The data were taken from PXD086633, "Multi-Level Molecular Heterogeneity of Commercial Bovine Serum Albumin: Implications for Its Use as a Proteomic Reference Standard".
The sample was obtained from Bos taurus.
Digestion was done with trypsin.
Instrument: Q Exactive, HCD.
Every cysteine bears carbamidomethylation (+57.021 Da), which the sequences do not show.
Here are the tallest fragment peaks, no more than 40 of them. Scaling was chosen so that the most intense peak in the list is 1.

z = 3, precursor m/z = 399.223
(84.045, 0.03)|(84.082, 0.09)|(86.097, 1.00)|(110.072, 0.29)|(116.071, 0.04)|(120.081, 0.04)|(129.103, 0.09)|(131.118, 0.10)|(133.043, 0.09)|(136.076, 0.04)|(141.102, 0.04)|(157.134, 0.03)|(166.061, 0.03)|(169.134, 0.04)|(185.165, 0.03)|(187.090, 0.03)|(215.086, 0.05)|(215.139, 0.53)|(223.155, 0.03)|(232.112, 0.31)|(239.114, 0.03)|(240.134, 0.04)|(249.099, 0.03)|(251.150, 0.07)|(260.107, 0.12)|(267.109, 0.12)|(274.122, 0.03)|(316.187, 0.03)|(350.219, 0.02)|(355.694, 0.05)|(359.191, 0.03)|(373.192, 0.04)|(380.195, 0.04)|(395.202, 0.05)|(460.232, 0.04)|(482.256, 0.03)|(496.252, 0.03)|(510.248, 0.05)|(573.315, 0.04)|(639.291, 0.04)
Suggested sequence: LCVLHEKTPV
Probability correct: 98%
Mods: only the fixed ones; Chemical formula: C53H90N14O15S; Monoisotopic mass: 1194.6431 Da; Share of listed intensity explained: 83%; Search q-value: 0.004; Peptide ends: one end was not made by the enzyme; Stretches of unproven order: L1-C2, E6-K7, P9-V10
Peak annotations: 86.097 Imm-L/I, 215.139 y2, 232.112 int. CV-CO, 110.072 Imm-H, 267.109 int. HE, 260.107 int. CV, 133.043 Imm-C(cam), 84.082 Imm-K-NH3, 251.150 int. LH, 355.694 y6^2+, 395.202 int. HEK, 510.248 int. CVLH, 380.195 int. LHE, 373.192 b3, 573.315 y5, 274.122 b2, 249.099 int. HE-H2O, 84.045 Imm-E-H2O, 316.187 y3, 359.191 int. EKT, 239.114 int. HE-CO, 482.256 b8-H2O^2+, 223.155 int. LH-CO, 496.252 int. HEKT, 350.219 int. VLH